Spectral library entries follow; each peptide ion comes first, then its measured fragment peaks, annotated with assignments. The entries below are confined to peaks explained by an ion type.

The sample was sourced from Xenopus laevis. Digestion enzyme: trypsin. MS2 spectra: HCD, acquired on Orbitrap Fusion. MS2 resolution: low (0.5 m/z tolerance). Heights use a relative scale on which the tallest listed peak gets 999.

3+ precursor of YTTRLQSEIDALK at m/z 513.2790
129.03 313 y1-H2O
136.01 999 imm(Y)
147.06 304 y1
237.13 196 a2
260.15 153 y2
265.04 61 b2
313.24 64 y3-H2O
331.25 91 y3
428.27 68 y4-H2O
446.18 59 y4
637.57 363 y11 2+
688.01 513 y12 2+
775.34 61 y7
P(correct): 99%